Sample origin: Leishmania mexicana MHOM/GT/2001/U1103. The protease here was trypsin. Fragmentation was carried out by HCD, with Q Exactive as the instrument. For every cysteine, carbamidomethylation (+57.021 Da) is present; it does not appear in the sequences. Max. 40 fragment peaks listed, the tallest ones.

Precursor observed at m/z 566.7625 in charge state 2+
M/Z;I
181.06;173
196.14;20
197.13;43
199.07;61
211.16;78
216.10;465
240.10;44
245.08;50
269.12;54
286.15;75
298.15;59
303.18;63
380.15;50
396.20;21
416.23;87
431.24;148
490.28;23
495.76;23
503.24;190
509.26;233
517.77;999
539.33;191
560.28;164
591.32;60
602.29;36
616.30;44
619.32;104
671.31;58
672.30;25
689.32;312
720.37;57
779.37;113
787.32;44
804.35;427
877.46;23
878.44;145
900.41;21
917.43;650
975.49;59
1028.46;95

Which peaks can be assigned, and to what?
199.07 (b2-NH3) | 216.10 (b2) | 245.08 (int. DE) | 286.15 (y2-NH3) | 303.18 (y2) | 431.24 (y3) | 560.28 (y4) | 671.31 (y5-H2O) | 689.32 (y5) | 787.32 (y6-NH3) | 804.35 (y6) | 900.41 (y7-NH3) | 917.43 (y7) | 1028.46 (y8-NH3)

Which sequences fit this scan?
SQLDEEQQR, probable, 90%

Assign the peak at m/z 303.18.
That's y2 at m/z 303.18, in other words the last 2 residues (QR), charge 1+.

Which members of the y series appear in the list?
y2, y3, y4, y5, y6 and y7.